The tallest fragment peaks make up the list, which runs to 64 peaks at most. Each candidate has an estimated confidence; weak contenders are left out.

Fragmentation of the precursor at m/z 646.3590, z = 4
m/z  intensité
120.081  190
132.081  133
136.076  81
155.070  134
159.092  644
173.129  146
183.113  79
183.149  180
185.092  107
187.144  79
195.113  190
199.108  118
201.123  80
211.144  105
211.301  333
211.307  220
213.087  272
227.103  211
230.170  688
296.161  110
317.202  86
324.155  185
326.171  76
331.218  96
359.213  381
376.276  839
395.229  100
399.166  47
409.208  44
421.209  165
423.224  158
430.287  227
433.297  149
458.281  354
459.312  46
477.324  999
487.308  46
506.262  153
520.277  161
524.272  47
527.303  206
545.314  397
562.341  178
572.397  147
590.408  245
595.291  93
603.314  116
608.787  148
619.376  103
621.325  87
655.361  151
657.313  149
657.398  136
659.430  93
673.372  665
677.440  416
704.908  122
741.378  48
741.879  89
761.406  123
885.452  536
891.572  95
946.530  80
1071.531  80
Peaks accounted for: 477.32 = y2, 376.28 = y1, 230.17 = cleaved tag, 673.37 = b4, 159.09 = imm. W, 885.45 = b6, 677.44 = y4, 545.31 = b3, 359.21 = b1, 458.28 = b2, 213.09 = internal-PD, 590.41 = y3, 430.29 = a2, 227.10 = internal-PE, 527.30 = b3-H2O, 195.11 = internal-PP, 324.16 = internal-PPE, 421.21 = internal-PPPE, 520.28 = internal-PPPEV, 423.22 = internal-PPEV, 655.36 = b4-H2O, 572.40 = y3-H2O, 173.13 = internal-VT-CO, 657.40 = y10++, 199.11 = internal-TP, 296.16 = internal-TPP, 185.09 = internal-PD-CO, 331.22 = a1, 891.57 = y6, 659.43 = y4-H2O, 621.33 = internal-PPPEVT, 201.12 = internal-VT, 1071.53 = b7, 946.53 = y15-H2O++, 183.11 = internal-VT-H2O, 326.17 = internal-PEV, 399.17 = internal-PDW, 524.27 = internal-PPEVT, 487.31 = y7-NH3++, 459.31 = y2-H2O
Leading candidate: [TMT6plex]-EVSQPDWTPPPEVTLSLTK[TMT6plex]
Estimated confidence: 0.99
Other candidates: -
Formula: C112[13C]8H190N24[15N]2O36
Monoisotopic mass: 2581.4045 Da
Cleavages seen: 12 of 18
Organism: Mus musculus
Measured neutral mass: 2581.407 Da
Residues the ladder does not order: P5-D6, T8-P9, P10-V13, T14-L15

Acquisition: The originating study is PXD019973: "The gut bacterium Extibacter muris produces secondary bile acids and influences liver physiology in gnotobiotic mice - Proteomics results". The sample was sourced from Mus musculus. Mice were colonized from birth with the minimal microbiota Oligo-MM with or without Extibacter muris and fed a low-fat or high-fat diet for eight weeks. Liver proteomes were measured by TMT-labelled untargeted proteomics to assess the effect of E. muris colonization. Liver lysed in urea/CHAPS buffer, desalted, TMT-10-plex labelled; nano-UPLC (C18, 150 min gradient) on Q Exactive HF; search against mouse UniProt in ProteomeDiscoverer 2.2. Sample details: material: liver. Cleavage enzyme: trypsin. The measurements were made on Q Exactive HF.